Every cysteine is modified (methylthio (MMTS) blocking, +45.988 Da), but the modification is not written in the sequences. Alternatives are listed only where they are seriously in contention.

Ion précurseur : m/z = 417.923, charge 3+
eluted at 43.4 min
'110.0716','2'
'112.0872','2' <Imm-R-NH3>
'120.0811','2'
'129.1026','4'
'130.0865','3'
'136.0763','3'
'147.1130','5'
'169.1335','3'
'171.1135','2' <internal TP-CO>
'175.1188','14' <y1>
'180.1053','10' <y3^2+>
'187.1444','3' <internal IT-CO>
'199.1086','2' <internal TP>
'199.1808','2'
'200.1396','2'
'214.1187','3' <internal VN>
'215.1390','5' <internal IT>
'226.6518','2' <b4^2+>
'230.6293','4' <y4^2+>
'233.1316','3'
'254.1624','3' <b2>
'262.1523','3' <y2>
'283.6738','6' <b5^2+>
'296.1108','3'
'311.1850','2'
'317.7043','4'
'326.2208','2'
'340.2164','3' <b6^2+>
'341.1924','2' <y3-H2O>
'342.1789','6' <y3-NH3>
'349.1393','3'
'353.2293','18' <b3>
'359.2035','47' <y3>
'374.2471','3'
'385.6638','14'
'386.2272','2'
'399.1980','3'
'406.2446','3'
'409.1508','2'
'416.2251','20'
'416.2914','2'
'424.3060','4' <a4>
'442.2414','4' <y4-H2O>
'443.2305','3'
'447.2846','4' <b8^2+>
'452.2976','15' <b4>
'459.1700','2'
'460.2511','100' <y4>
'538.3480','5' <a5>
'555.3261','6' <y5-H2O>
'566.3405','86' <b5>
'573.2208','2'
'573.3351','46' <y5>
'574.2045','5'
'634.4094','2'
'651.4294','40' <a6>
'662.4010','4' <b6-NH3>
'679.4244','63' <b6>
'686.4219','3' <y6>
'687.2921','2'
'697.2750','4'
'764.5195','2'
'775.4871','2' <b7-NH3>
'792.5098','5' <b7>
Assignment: RPVVNIITPSR
Match confidence: very strong, 99%
Modifications: none
Elemental formula: C55H98N18O15
Calculated monoisotopic mass: 1250.7459 Da
Cleavages seen: 9 of 10
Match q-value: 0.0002
Protein's organism: Rattus norvegicus

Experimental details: Source organism: Rattus norvegicus. Digestion enzyme: trypsin. The mass spectrometer used was Orbitrap Exploris 480, with HCD as the fragmentation method.